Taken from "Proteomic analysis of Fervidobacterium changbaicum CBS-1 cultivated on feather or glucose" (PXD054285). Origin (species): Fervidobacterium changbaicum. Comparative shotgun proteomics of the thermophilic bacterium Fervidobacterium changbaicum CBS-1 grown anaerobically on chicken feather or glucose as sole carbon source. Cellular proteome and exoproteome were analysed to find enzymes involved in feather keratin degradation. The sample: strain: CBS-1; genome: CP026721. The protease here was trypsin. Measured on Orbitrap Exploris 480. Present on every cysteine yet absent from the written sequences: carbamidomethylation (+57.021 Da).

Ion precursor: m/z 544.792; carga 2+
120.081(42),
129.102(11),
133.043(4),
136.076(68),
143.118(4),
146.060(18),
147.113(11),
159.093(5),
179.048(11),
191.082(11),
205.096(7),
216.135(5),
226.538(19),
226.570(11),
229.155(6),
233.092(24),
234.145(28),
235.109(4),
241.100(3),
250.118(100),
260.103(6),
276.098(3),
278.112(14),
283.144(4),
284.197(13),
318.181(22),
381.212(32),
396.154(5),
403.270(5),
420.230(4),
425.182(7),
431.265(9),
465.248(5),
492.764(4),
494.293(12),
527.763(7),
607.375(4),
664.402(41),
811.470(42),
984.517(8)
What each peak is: y(1) at 147.11 | y(2) at 234.15 | y(3) at 381.21 | y(4) at 494.29 | y(5) at 607.38 | y(6) at 664.40 | y(7) at 811.47 | b(2) at 278.11 | b(3) at 425.18 | y(1)-H2O at 129.10 | y(2)-H2O at 216.14 | b(2)-H2O at 260.10 | a(2) at 250.12 | internal-FG at 205.10 | internal-FS at 235.11 | internal-GLL at 284.20 | internal-FGL at 318.18 | internal-FGLL at 431.27 | immonium F at 120.08 | immonium Y at 136.08
Assignment: NYFGLLFSK, 0.99
Modified residues: none
Formula: C54H77N11O13
Protein: Flagellar motility protein MotE, a chaperone for MotC folding (CBS1_08125, A0ABX5QTG8)
Measured neutral mass: 1087.569 Da
Order not fixed by the main ion series: N1-Y2